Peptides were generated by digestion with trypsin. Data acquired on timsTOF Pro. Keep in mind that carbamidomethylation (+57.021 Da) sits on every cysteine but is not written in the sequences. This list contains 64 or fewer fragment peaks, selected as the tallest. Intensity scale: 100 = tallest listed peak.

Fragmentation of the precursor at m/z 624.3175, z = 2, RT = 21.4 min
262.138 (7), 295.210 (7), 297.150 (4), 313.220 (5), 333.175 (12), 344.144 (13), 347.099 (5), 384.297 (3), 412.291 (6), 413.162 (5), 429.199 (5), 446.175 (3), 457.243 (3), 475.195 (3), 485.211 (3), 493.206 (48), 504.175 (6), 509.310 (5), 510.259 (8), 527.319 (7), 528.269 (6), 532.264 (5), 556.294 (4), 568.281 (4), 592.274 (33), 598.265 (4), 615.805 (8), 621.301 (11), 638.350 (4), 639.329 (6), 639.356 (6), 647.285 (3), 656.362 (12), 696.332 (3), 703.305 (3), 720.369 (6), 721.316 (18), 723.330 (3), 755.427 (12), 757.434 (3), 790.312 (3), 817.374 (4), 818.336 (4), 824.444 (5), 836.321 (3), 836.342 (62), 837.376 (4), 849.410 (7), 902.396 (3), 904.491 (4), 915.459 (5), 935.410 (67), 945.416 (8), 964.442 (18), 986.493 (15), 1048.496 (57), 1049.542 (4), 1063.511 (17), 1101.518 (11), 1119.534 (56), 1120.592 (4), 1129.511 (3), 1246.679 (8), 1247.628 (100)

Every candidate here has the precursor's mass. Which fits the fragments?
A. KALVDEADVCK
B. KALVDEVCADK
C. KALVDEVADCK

It is B, KALVDEVCADK. Matched b and y ions: 11 for A, 17 for B and 13 for C.

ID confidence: 0.99
Peak identities: 262.14 [y2] | 333.18 [y3] | 493.21 [y4] | 592.27 [y5] | 721.32 [y6] | 836.34 [y7] | 935.41 [y8] | 1048.50 [y9] | 1119.53 [y10] | 313.22 [b3] | 412.29 [b4] | 527.32 [b5] | 656.36 [b6] | 755.43 [b7] | 915.46 [b8] | 986.49 [b9] | 1101.52 [b10] | 475.20 [y4-H2O] | 703.31 [y6-H2O] | 818.34 [y7-H2O] | 295.21 [b3-H2O] | 509.31 [b5-H2O] | 638.35 [b6-H2O] | 639.33 [b6-NH3] | 384.30 [a4] | 615.81 [parent-NH3 2+] | 1247.63 [parent] | 344.14 [int. VDE] | 347.10 [int. CAD] | 504.18 [int. DEVC]